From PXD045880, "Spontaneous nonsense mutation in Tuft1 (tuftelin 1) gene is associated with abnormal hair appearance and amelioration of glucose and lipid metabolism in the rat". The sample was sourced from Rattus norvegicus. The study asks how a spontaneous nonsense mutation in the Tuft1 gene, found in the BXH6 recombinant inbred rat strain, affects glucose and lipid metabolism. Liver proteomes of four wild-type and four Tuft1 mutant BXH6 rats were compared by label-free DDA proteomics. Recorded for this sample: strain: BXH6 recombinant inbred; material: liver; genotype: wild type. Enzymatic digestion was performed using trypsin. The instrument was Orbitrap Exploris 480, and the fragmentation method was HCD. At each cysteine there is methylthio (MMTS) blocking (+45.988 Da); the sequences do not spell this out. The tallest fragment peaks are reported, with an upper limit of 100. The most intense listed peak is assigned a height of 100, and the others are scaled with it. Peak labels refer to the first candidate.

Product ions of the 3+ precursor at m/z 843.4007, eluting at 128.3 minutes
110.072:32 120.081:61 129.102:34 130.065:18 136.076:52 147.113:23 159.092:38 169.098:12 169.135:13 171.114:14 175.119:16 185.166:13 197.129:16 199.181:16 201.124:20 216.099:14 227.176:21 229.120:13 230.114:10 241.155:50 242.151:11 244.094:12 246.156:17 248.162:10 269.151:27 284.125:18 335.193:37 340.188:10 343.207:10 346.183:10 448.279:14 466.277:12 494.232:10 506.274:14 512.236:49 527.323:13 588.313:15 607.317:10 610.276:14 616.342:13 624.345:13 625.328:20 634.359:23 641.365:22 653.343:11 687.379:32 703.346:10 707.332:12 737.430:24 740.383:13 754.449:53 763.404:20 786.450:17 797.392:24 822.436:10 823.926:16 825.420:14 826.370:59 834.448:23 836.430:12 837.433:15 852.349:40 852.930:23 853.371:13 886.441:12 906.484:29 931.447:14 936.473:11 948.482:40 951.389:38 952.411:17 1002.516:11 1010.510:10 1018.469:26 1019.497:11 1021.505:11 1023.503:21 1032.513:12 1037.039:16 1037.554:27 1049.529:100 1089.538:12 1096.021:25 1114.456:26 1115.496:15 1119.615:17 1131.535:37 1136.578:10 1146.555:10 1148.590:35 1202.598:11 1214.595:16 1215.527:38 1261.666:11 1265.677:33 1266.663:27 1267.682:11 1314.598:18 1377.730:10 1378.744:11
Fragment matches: {"y(1)": 175.119, "y(3)": 346.183, "y(5)": 588.313, "y(6)": 703.346, "y(7)": 852.349, "y(8)": 951.389, "y(9)": 1114.456, "y(10)": 1215.527, "y(11)": 1314.598, "y(12)++": 707.332, "b(8)": 931.447, "b(9)": 1018.469, "b(10)": 1115.496, "b(11)": 1214.595, "b(3)-H2O++": 169.098, "internal EPG": 284.125, "immonium F": 120.081, "immonium Y": 136.076, "immonium W": 159.092}
Best hit: KEPGAFDWSPVVTYVCDLEGNR
Match confidence: high
Mods: only the fixed ones; Molecular formula: C112H166N28O35S2; Theoretical neutral mass: 2527.1512 Da; Mass error: +11.5 ppm; Share of listed intensity explained: 23%; Protein: Nicotinamide N-methyltransferase (Nnmt, A0ABK0M0V0); Taxon: Rattus norvegicus; Observed mass: 2527.180 Da; Order not shown by the fragments: K1-W8, L18-E19, G20-N21